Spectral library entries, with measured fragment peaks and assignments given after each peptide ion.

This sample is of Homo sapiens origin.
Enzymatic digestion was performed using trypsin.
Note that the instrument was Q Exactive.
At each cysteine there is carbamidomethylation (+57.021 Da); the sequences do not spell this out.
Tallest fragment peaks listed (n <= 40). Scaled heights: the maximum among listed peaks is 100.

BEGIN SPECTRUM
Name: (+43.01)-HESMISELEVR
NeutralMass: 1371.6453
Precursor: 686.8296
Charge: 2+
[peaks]
1063.546: 100 <y9>
1192.589: 91 <y10>
845.474: 46 <y7>
732.390: 46 <y6>
976.514: 40 <y8>
1031.550: 34
918.466: 34
1144.632: 16
665.328: 15
1174.577: 11 <y10-H2O>
380.120: 10
831.433: 9
516.315: 6 <y4>
511.162: 5
645.359: 4 <y5>
362.110: 4
274.188: 4 <y2>
493.152: 4
643.375: 4
267.109: 4
656.323: 3
341.219: 3
647.314: 3
181.072: 2 <b1>
310.115: 2 <b2>
703.373: 2
200.140: 2
397.147: 2 <b3>
249.099: 2
228.135: 2
483.165: 1
465.155: 1
153.077: 1 <a1>
447.015: 1
334.115: 1
175.119: 1 <y1>
239.114: 1
293.089: 1
END SPECTRUM
Confidence in the match: probable

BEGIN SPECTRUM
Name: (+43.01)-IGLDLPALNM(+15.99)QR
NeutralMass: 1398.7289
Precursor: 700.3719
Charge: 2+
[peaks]
845.429: 100 <y7>
781.431: 92 <y7-CH4SO>
1009.543: 25 <y9-CH4SO>
399.224: 10 <GLDL internal>
748.378: 7 <y6>
423.217: 6 <y7^2+>
442.231: 6 <b4>
286.140: 5 <GLD internal>
214.119: 4 <b2>
564.262: 4 <y4>
157.097: 3 <b1>
327.203: 3 <b3>
552.045: 2
129.102: 2 <a1>
187.108: 2
299.208: 1 <a3>
120.081: 1
310.179: 1
171.112: 1 <GL internal>
END SPECTRUM
Confidence in the match: probable

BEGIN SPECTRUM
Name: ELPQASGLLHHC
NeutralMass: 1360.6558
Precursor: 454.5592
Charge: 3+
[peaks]
894.425: 100 <y8>
823.387: 60 <y7>
316.107: 31 <y2>
694.323: 31
215.139: 30 <a2>
566.251: 28 <y4>
1005.461: 28 <y9-NH3>
503.234: 25 <y9-NH3^2+>
804.437: 24
736.353: 23 <y6>
502.740: 17 <y9-H2O^2+>
226.119: 16 <PQ internal>
716.382: 15
560.271: 14 <y10^2+>
197.128: 12
554.295: 12 <PQASGL internal>
373.851: 12 <y10^3+>
579.323: 11
689.371: 10
441.208: 9 <PQASG internal>
412.199: 9 <y7^2+>
275.125: 9 <HH internal>
563.282: 8
526.298: 8
368.176: 8
776.442: 7
416.214: 7
679.337: 7 <y5>
297.155: 6 <PQA internal>
542.755: 6
447.716: 6 <y8^2+>
187.144: 6
673.342: 5
179.049: 5 <y1>
283.629: 3 <y4^2+>
551.333: 3
198.122: 3 <PQ-CO internal>
388.209: 2 <LHH internal>
298.097: 2 <y2-H2O>
120.081: 2
END SPECTRUM
Confidence in the match: confident

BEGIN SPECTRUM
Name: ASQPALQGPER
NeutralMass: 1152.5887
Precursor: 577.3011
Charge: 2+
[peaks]
867.469: 100 <y8>
742.383: 13
785.391: 10
770.412: 10 <y7>
699.378: 8 <y6>
458.236: 7 <y4>
586.296: 5 <y5>
489.262: 4 <y9-H2O^2+>
434.238: 2 <y8^2+>
371.696: 2
355.070: 1
342.214: 1
END SPECTRUM
Confidence in the match: confident